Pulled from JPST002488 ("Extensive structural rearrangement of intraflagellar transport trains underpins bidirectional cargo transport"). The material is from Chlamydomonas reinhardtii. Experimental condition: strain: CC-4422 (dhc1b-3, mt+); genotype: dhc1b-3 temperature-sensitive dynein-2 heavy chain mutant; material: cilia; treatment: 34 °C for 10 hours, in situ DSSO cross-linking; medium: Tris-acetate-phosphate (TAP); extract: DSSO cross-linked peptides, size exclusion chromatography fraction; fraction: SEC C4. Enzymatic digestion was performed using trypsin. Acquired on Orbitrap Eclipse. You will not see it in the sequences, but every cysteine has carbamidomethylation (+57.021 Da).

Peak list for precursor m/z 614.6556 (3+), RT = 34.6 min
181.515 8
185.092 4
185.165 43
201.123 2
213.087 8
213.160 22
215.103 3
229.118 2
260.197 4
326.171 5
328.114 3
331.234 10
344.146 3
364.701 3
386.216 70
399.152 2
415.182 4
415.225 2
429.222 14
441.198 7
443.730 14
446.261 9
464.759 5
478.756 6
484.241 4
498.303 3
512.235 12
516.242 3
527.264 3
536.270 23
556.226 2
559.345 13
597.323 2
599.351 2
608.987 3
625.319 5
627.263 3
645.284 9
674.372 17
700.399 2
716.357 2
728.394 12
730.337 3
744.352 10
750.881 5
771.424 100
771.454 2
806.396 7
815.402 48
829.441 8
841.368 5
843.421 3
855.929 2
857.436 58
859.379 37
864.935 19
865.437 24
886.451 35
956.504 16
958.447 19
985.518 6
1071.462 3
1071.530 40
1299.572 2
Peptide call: IVERTEEVDPDIDAIK
Confidence: 0.99
Error: +1.7 ppm
Share of listed intensity explained: 85%
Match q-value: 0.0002
Taxon: Chlamydomonas reinhardtii
Order taken from the database: I15-K16
Assignments:
185.092  int(DP-28)
185.165  a2
201.123  int(VE-28)
213.087  int(DP)
213.160  b2
215.103  int(VD)
229.118  int(VE)
260.197  y2
326.171  int(PDI)
328.114  int(DPD)
331.234  y3
344.146  int(EVD)
364.701  b6(2+)
386.216  y7(2+)
415.182  int(DIDA)
429.222  b7(2+)
441.198  int(EVDP)
443.730  y8(2+)
446.261  y4
478.756  b8(2+)
498.303  b4
512.235  int(PDIDA)
516.242  int(ERTE)
527.264  b9-18(2+)
536.270  b9(2+)
559.345  y5
599.351  b5
625.319  int(PDIDAI)
674.372  y6
700.399  a6
728.394  b6
750.881  y13(2+)
771.424  y7
806.396  y14-18(2+)
815.402  y14(2+)
829.441  a7
855.929  y15-18(2+)
857.436  b7
864.935  y15(2+)
865.437  y15(2+)+i
886.451  y8
956.504  b8
985.518  y9
1071.530  b9